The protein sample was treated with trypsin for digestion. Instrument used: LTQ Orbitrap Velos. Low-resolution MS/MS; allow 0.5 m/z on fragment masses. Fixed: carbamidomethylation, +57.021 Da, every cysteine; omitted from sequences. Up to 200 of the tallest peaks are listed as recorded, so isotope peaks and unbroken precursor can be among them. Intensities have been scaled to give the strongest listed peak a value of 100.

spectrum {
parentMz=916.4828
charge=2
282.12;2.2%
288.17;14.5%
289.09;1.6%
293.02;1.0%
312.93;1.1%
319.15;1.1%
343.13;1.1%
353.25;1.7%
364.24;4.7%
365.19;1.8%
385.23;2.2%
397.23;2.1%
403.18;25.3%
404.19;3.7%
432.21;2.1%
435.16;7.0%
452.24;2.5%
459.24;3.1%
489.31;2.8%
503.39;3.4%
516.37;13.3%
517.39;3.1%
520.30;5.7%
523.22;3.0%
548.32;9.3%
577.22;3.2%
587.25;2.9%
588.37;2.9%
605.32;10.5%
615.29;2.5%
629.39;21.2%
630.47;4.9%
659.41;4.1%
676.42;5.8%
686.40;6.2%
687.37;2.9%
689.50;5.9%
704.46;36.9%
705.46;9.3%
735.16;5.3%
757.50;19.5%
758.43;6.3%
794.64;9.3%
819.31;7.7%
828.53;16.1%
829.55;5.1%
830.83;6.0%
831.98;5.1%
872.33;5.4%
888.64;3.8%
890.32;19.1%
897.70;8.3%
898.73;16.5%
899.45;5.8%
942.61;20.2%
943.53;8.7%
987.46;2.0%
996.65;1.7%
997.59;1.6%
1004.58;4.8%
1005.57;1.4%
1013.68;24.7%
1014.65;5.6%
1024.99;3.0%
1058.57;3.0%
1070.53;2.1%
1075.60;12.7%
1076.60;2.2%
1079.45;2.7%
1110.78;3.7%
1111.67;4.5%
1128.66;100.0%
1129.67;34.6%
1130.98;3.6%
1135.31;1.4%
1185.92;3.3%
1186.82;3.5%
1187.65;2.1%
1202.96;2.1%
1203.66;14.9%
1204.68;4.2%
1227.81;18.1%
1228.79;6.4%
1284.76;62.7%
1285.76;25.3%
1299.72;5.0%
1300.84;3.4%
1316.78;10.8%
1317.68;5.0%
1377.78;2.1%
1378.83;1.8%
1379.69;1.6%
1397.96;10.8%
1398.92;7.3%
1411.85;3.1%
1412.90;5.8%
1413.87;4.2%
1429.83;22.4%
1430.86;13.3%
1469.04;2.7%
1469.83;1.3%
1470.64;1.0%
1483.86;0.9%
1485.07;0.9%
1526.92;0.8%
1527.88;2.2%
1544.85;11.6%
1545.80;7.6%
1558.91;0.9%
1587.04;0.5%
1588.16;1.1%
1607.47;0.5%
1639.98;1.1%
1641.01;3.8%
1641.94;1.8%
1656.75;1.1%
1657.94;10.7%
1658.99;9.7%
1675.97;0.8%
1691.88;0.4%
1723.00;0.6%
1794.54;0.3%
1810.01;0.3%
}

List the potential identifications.
AYEALGVDANAQLLDIR - firm, 99%

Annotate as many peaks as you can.
288.17 y2
403.18 y3
516.37 y4
629.39 y5
757.50 y6
828.53 y7
942.61 y8
1013.68 y9
1128.66 y10
1227.81 y11
1284.76 y12
1397.96 y13
735.16 y14++
364.24 b3
435.16 b4
548.32 b5
605.32 b6
704.46 b7
1004.58 b10
1075.60 b11
1203.66 b12
1316.78 b13
1429.83 b14
1544.85 b15
1657.94 b16
385.23 y3-H2O
1111.67 y10-NH3
588.37 b6-NH3
686.40 b7-H2O
987.46 b10-NH3
1058.57 b11-NH3
1299.72 b13-NH3
1411.85 b14-H2O
1412.90 b14-NH3
1527.88 b15-NH3
1641.01 b16-NH3
520.30 a5
676.42 a7
404.19 y3 M+1
517.39 y4 M+1
630.47 y5 M+1
705.46 b7 M+1
758.43 y6 M+1
829.55 y7 M+1
943.53 y8 M+1
1005.57 b10 M+1
1014.65 y9 M+1
1076.60 b11 M+1
1129.67 y10 M+1
1204.68 b12 M+1
1228.79 y11 M+1
1285.76 y12 M+1
1300.84 b13-NH3 M+1
1317.68 b13 M+1
1398.92 y13 M+1
1413.87 b14-NH3 M+1
1430.86 b14 M+1
1545.80 b15 M+1
1641.94 b16-NH3 M+1
1658.99 b16 M+1

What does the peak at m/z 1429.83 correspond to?
Assignment for m/z 1429.83: b14, i.e. the first 14 residues (AYEALGVDANAQLL), charge 1+.